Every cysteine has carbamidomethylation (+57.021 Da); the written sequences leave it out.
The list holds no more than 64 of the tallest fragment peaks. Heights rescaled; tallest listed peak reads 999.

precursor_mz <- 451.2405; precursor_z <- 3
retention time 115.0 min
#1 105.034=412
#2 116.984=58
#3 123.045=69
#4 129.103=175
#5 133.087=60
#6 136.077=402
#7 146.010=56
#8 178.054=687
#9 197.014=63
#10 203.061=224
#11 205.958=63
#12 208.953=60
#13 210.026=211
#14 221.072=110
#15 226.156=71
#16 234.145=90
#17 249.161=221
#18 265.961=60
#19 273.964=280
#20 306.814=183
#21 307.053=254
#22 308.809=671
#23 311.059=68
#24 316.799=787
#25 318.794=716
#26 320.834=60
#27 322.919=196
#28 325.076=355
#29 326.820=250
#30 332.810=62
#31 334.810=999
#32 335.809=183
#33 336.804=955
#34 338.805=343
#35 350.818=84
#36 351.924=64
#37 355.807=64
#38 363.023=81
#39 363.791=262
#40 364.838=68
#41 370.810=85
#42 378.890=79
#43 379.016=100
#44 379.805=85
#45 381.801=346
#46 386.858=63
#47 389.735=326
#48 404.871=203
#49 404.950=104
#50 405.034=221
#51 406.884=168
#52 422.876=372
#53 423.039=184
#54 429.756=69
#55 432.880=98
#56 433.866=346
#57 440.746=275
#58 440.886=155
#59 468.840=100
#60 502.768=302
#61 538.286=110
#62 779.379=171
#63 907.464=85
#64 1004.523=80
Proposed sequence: LYAPKDWMLSK (confidence 90%)
PTMs: none; Calculated monoisotopic mass: 1350.7006 Da; Cleavages seen: 5 of 10; Measured neutral mass: 1350.700 Da; Stretches of unproven order: L1-Y2, D6-L9, S10-K11
Identified fragments:
234.15 y2
779.38 y6
907.46 y7
1004.52 y8
502.77 y8(2+)
538.29 y9(2+)
129.10 y1-H2O
249.16 a2
136.08 immonium Y

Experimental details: Species in the dataset: Leishmania tarentolae and Trypanosoma cruzi strain CL Brener. Proteolysis was carried out with trypsin. Acquisition was done on Q Exactive.